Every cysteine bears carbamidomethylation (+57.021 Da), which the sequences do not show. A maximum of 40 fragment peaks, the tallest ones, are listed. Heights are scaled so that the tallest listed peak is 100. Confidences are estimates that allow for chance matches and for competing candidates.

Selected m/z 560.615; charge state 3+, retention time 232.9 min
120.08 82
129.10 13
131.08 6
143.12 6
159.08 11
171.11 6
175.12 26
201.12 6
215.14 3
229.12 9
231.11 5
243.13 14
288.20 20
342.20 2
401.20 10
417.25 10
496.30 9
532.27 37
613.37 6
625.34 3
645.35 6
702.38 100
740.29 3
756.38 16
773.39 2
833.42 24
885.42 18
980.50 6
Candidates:
1) SALEVAEFMGLDELR, high
Mods: none
Molecular formula: C73H118N18O25S
Bond coverage: 10 of 14
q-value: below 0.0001
Source protein: Probable nicotinate-nucleotide adenylyltransferase (nadD, Q88DL5)
Protein's organism: Pseudomonas putida
Peak assignments:
120.08 82 immonium F
129.10 13 ?
131.08 6 a2
143.12 6 int. VA-CO
159.08 11 b2
171.11 6 int. VA
175.12 26 y1
201.12 6 int. EV-CO
215.14 3 int. LE-CO
229.12 9 int. EV
231.11 5 ?
243.13 14 int. LE
288.20 20 y2
342.20 2 int. LEV
401.20 10 b4
417.25 10 y3
496.30 9 ?
532.27 37 y4
613.37 6 ?
625.34 3 ?
645.35 6 y5
702.38 100 y6
740.29 3 ?
756.38 16 ?
773.39 2 ?
833.42 24 y7
885.42 18 ?
980.50 6 y8

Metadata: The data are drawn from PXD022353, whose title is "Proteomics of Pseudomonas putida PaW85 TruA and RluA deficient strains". Sample: Pseudomonas putida KT2440. The sample: strain: PaW85 (KT2440 isogenic); material: whole cells; genotype: truA deletion; medium: M9 glucose + casamino acids; time: mid-log phase. Digested with trypsin. The instrument used was LTQ Orbitrap XL.